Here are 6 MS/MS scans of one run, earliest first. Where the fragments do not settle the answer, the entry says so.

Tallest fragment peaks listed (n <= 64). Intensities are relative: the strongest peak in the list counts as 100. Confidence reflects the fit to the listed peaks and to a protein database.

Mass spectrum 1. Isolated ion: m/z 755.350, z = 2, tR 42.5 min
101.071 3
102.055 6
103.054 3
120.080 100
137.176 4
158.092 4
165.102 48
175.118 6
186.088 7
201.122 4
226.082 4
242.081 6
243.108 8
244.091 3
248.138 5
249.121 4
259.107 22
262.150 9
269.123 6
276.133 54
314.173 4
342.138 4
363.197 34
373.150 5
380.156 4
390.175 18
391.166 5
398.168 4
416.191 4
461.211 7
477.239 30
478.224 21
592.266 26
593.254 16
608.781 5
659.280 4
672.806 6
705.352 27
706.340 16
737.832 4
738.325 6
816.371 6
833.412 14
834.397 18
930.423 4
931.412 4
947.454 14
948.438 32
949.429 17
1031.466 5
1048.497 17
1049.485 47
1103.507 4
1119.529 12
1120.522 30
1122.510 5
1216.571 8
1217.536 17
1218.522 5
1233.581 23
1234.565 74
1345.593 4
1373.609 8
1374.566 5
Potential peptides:
1. FQNATN[Deamidated]QLDNTSR [medium]
2. FQNATNQ[Deamidated]LDNTSR [very low]
3. FQNATNQLDN[Deamidated]TSR [very low]
The doubt is over which residue is modified.
Peak identities (first sequence): imm. Q 101.071; imm. F 120.080; y1-NH3 158.092; y1 175.118; internal NA 186.088; internal QN 243.108; internal N[Deamidated]Q 244.091; a2 248.138; b2-NH3 259.107; y2 262.150; b2 276.133; y3 363.197; b3-NH3 373.150; b3 390.175; b4 461.211; y4 477.239; y5 592.266; y11-H2O++ 608.781; b6-H2O 659.280; y12-H2O++ 672.806; y6 705.352; y7-NH3 816.371; y7 833.412; y8-H2O 930.423; y8-NH3 931.412; y8 948.438; y9-H2O 1031.466; y9 1049.485; y10-NH3 1103.507; y10 1120.522; y11-NH3 1217.536; y11 1234.565; y12-NH3 1345.593

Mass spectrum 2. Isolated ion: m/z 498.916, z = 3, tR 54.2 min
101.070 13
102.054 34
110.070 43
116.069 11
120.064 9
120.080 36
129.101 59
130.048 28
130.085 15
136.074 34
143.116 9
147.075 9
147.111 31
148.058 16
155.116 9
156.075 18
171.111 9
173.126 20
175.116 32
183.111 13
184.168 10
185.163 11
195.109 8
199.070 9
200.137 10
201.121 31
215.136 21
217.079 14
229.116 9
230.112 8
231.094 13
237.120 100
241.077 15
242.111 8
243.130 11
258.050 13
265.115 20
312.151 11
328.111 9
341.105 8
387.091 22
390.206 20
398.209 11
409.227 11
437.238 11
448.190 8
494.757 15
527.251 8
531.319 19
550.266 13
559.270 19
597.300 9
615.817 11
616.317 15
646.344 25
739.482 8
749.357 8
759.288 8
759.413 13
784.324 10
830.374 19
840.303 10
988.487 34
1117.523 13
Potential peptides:
1. TYIEN[Deamidated]NIDKIDR [fairly high]
2. TYIENN[Deamidated]IDKIDR [very low]
The doubt is over which residue is modified.
Residues the ladder does not order: T1-Y2, N6-I7, K9-D11
Peak identities (first sequence): imm. E 102.054; imm. Y 136.074; y1 175.116; a2 237.120; b2 265.115; y7++ 437.238; y8++ 494.757; y4 531.319; y9-H2O++ 550.266; y9++ 559.270; y10++ 615.817; y10++ 13C 616.317; y5 646.344; y8 988.487; y9 1117.523

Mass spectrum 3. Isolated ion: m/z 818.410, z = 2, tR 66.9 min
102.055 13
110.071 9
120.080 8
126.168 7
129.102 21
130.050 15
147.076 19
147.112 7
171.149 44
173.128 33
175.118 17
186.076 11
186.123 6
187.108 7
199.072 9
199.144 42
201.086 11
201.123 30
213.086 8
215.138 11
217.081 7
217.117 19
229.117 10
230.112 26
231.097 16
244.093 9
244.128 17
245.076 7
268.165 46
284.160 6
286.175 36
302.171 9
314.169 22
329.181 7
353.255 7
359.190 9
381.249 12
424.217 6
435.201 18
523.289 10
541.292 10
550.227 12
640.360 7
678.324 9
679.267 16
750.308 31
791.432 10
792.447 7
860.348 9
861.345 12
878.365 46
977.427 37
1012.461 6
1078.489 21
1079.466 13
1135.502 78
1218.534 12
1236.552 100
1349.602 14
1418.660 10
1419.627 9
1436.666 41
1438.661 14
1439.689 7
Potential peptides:
1. VVSITGTVQAEDMER with an M+1 precursor [high]
Residues the ladder does not order: M13-E14
Peak identities: imm. E 102.055; a2 171.149; internal SI-CO 173.128; y1 175.118; internal VS 187.108; b2 199.144; internal AE 201.086; internal SI 201.123; internal IT 215.138; internal ED-CO 217.081; internal ED 245.076; b3-H2O 268.165; internal SIT-H2O 284.160; b3 286.175; internal SIT 302.171; internal TVQ 329.181; internal SITG 359.190; b4-H2O 381.249; y3 435.201; y4 550.227; b7-H2O 640.360; y5 679.267; y6 750.308; y7-H2O 860.348; y7-NH3 861.345; y7 878.365; y8 977.427; y9 1078.489; y10 1135.502; y11-H2O 1218.534; y11 1236.552; y13-H2O 1418.660; y13-NH3 1419.627; y13 1436.666

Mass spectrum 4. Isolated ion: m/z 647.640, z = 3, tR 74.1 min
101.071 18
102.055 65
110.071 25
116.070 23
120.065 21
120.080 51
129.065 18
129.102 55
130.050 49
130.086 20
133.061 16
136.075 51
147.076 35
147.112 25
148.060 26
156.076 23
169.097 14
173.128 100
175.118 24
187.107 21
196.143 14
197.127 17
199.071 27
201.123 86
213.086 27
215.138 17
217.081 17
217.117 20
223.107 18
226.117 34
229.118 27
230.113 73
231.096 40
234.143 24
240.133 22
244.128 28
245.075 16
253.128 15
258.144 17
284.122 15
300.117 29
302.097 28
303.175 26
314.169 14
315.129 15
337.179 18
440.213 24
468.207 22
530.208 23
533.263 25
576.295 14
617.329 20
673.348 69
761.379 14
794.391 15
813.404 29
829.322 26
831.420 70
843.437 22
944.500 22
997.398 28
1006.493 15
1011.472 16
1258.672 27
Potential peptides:
1. DGEVEPSDPAIGTPQVDSK [high]
Residues the ladder does not order: D1-E3, V4-E5, P6-D8, P9-A10, G12-T13, Q15-D17
Peak identities: imm. Q 101.071; imm. E 102.055; y1-H2O 129.102; y1-NH3 130.086; y1 147.112; y2-NH3 217.117; y2 234.143; internal DPA 284.122; internal PSD 300.117; b3 302.097; y6++ 337.179; internal PQVD 440.213; internal PSDPA 468.207; b5 530.208; y5 576.295; y6 673.348; y8-H2O 813.404; b8 829.322; y8 831.420; y9 944.500; b10 997.398

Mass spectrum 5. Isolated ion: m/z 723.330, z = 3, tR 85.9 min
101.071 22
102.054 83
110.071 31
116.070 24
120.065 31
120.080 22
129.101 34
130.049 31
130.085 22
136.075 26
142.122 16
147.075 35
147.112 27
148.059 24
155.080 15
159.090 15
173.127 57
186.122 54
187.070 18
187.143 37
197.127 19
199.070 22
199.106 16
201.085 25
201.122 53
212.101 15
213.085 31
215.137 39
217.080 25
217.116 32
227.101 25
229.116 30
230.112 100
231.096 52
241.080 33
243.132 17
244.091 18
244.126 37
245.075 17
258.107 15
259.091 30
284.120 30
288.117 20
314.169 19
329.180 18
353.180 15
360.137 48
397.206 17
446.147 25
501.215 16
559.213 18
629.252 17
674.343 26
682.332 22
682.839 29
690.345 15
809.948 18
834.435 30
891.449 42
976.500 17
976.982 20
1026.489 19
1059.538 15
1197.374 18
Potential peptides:
1. ELQEM[Oxidation]LEEEEGPTENFVK with an M+1 precursor [fairly high]
Residues the ladder does not order: E1-L2, Q3-E10, P12-N15, F16-V17
Peak identities: imm. Q 101.071; a1 102.054; imm. F 120.080; y1-H2O 129.101; y1-NH3 130.085; y1 147.112; y3++ 197.127; a2 215.137; b2 243.132; b3-H2O 353.180; b5-H2O 629.252; y7 834.435; y8 891.449

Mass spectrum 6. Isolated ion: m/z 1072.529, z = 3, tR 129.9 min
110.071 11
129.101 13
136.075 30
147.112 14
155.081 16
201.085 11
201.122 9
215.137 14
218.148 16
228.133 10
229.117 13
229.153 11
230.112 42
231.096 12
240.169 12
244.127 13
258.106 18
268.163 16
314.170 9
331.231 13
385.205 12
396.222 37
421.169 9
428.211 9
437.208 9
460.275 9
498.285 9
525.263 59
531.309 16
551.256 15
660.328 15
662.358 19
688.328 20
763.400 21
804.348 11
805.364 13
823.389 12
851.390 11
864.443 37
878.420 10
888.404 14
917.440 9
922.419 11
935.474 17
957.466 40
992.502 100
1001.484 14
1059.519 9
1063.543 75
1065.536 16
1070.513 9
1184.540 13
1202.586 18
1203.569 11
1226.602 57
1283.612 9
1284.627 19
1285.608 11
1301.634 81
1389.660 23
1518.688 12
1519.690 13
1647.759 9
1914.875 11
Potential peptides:
1. VGVEISDMGLSNVPGIQEYYAGATTMAEIAK with an M+1 precursor [high]
Residues the ladder does not order: V1-E4, S6-G9, S11-N12, P14-Q17
Peak identities: a2 129.101; imm. Y 136.075; y1 147.112; internal PG 155.081; internal AE 201.085; y2-NH3 201.122; y2 218.148; internal VE 229.117; internal GAT 230.112; internal QE 258.106; internal PGI 268.163; internal AEI 314.170; y3 331.231; b4 385.205; internal PGIQ 396.222; internal QEY 421.169; internal GIQE 428.211; y4 460.275; b5 498.285; internal PGIQE 525.263; y5 531.309; y6 662.358; internal PGIQEY 688.328; y7 763.400; y8 864.443; b9 888.404; y9 935.474; y18++ 957.466; y10 992.502; b10 1001.484; y11 1063.543; b11-H2O 1070.513; b12-H2O 1184.540; b12 1202.586; y12 1226.602; b13-H2O 1283.612; b13-NH3 1284.627; b13 1301.634; y13 1389.660; y14 1518.688; y14 13C 1519.690

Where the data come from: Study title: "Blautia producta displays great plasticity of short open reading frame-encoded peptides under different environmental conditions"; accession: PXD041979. Derived from Blautia producta ATCC 27340 = DSM 2950. Cells were lysed by freeze-thaw in guanidine buffer. Large proteins were depleted by ACN precipitation with NaCl/TFA (acidic) or TEAB (basic). Samples were trypsin-digested for bottom-up C18 nanoLC-MS/MS (Q Exactive Plus, DDA HCD) or run intact by top-down C4 LC-FAIMS-MS/MS (Orbitrap Fusion Lumos). Experimental condition: strain: DSM 2950; genome: CP039126; material: cells; time: exponential phase; medium: YCFA; extract: low-molecular-weight fraction, basic depletion (ACN/TEAB). The peptides result from digestion with trypsin. Fragmentation used: HCD.